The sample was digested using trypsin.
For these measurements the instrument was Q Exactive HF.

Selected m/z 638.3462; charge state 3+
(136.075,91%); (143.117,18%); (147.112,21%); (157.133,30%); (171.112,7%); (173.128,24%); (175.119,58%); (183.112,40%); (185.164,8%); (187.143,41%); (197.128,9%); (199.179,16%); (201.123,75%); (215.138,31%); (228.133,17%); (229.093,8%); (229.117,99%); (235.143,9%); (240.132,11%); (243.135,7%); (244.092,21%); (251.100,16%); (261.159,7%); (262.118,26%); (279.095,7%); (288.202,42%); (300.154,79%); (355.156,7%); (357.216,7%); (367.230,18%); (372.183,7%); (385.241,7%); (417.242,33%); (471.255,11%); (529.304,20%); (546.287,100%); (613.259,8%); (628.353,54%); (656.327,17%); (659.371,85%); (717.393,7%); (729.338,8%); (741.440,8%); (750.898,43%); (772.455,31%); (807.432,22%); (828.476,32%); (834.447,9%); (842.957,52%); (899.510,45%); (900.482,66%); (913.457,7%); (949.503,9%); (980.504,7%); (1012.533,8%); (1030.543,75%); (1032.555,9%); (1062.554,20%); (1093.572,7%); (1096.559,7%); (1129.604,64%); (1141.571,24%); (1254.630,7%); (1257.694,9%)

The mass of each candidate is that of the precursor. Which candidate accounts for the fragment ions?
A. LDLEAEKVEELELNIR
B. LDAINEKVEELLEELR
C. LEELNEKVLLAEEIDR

Which one? B, LDAINEKVEELLEELR. Counting the matched b and y ions gives 5 for A, 18 for B and 5 for C.

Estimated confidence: very strong
What each peak is: [(175.119, "y1"), (288.202, "y2"), (417.242, "y3"), (546.287, "y4"), (659.371, "y5"), (772.455, "y6"), (1030.543, "y8"), (1129.604, "y9"), (1257.694, "y10"), (750.898, "y12 2+"), (807.432, "y13 2+"), (842.957, "y14 2+"), (900.482, "y15 2+"), (229.117, "b2"), (300.154, "b3"), (656.327, "b6"), (1012.533, "b9"), (1141.571, "b10"), (834.447, "y14-NH3 2+"), (201.123, "a2"), (215.138, "internal EL-CO"), (228.133, "internal IN"), (243.135, "internal EL"), (244.092, "internal NE"), (357.216, "internal EKV"), (471.255, "internal NEKV")]